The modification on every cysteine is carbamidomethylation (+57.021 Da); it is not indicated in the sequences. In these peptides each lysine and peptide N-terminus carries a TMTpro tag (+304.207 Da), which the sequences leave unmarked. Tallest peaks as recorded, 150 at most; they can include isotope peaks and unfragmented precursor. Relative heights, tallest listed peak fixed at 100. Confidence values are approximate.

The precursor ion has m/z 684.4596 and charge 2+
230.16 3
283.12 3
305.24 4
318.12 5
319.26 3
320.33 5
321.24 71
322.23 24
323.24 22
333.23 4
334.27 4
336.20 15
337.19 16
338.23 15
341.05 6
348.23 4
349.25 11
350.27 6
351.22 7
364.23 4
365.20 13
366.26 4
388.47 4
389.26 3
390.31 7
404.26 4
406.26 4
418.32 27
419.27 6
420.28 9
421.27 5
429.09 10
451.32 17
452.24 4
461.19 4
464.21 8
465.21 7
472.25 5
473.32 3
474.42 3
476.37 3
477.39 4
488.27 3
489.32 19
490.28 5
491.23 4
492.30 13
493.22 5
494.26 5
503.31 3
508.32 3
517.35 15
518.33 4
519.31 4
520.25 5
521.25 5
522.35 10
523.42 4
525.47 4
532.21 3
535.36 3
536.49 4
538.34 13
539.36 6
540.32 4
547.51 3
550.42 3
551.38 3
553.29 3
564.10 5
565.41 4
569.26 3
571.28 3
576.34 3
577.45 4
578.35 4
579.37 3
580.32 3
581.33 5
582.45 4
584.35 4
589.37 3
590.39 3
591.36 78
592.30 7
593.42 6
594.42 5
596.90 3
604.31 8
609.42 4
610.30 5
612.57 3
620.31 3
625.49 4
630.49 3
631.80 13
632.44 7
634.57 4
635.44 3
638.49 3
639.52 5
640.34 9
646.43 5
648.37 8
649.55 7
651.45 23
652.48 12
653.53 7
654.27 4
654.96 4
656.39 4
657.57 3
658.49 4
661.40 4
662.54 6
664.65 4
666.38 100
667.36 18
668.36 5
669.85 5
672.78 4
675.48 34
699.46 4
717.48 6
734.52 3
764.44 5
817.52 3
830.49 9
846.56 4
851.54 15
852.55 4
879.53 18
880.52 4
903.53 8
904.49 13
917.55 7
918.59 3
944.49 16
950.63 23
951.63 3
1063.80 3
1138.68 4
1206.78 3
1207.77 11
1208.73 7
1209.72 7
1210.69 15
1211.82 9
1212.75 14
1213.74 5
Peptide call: LVSIISK [0.50] or LVSLISK [0.50]
I/L variants: identical fragment masses.
Observed mass: 1366.905 Da
Labelled peaks (best match): y1 +K at 451.32, y2 +S at 538.34, y3 +I at 651.45, y5 +SI at 851.54, y6 +V at 950.63, b1 +L at 418.32, b2 +V at 517.35, b3 +S at 604.31, b4 +I at 717.48, b5 +I at 830.49, b6 +S at 917.55, b4-H2O at 699.46, a1 at 390.31, a2 at 489.32, parent-H2O 2+ at 675.48, b1 iso1 at 419.27, y1 iso1 at 452.24, b2 iso1 at 518.33, y2 iso1 at 539.36, y3 iso1 at 652.48, y5 iso1 at 852.55, b6 iso1 at 918.59, y6 iso1 at 951.63

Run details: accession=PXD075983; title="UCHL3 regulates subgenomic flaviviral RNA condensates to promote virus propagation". The biological material was derived from Homo sapiens. Conditions of this sample: strain: HEK293; material: streptavidin pulldown of cell lysate; extract: biotinylated proteins (BASU proximity labelling, streptavidin enrichment); mixed conditions: ZIKV sfRNA-BoxB or control RNA motif, Zika virus or mock infection. The proteins were cleaved with trypsin. Which instrument and fragmentation? Q Exactive HF and CID. Fragment m/z values are accurate only to about 0.5.